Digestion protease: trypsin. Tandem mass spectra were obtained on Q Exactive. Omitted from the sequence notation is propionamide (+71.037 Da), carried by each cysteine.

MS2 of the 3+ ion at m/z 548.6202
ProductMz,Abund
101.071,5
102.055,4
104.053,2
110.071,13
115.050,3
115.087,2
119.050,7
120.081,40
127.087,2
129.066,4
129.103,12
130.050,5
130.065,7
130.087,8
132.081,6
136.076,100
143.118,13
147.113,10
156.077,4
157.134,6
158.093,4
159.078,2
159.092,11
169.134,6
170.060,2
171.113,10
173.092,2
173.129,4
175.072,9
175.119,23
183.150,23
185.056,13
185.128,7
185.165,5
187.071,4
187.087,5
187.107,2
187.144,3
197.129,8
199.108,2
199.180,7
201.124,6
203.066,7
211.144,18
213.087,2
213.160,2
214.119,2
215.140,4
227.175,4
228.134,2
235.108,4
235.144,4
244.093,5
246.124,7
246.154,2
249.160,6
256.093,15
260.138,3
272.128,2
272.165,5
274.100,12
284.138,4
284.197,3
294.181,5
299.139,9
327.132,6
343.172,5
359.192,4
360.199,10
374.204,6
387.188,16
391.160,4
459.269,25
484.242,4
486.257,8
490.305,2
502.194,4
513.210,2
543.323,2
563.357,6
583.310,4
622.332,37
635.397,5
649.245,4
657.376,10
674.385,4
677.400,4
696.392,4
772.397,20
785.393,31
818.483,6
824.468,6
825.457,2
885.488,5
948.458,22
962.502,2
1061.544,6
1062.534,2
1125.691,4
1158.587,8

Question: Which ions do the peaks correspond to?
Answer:
175.12 → y1 +R
246.15 → y2 +A
360.20 → y3 +N
459.27 → y4 +V
622.33 → y5 +Y
785.39 → y6 +Y
948.46 → y7 +Y
1061.54 → y8 +L
1158.59 → y9 +P
203.07 → b2 +DS
274.10 → b3 +A
387.19 → b4 +I
486.26 → b5 +V
583.31 → b6 +P
696.39 → b7 +L
158.09 → y1-17
343.17 → y3-17
185.06 → b2-18
256.09 → b3-18
175.07 → a2
359.19 → a4
157.13 → int AI-28
159.08 → int SA
169.13 → int VP-28
183.15 → int PL-28
185.13 → int AI
185.17 → int IV-28
197.13 → int VP
211.14 → int PL
213.16 → int IV
214.12 → int VN
284.20 → int AIV
299.14 → int YY-28
327.13 → int YY
136.08 → imm Y

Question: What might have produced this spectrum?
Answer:
1) DSAIVPLYYYVNAR	almost certain, 99%

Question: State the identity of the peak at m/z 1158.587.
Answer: Identity of m/z 1158.587: y9 - the last 9 residues (PLYYYVNAR), charge 1+.

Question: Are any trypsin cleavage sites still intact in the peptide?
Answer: It has none.